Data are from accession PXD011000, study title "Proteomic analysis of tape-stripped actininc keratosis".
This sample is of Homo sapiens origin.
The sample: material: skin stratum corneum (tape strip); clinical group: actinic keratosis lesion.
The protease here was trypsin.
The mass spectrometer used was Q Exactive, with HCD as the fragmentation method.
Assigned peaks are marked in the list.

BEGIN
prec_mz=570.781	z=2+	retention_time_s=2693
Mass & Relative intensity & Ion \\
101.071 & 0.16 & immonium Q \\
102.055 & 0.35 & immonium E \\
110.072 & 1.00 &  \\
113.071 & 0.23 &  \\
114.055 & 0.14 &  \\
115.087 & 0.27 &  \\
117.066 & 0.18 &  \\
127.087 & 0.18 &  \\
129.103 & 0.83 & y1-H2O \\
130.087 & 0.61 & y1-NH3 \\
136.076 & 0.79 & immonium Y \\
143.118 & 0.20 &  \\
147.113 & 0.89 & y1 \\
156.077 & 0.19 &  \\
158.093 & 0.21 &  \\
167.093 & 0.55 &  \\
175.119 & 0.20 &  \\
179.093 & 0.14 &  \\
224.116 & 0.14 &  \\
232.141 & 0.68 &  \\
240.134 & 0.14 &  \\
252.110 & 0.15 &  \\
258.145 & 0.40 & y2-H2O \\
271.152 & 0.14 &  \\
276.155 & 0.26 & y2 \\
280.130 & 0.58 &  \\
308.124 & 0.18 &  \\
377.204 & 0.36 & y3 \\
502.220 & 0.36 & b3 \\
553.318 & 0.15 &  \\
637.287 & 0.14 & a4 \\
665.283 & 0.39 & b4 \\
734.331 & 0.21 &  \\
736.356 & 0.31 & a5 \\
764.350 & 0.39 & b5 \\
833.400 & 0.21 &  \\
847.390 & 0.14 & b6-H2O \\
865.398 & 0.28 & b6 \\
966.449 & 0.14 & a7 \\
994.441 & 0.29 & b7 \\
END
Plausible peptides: {"[Carbamidomethyl]-RC[Carbamidomethyl]QYVTEK": 0.70}
Neutral mass: 1139.547 Da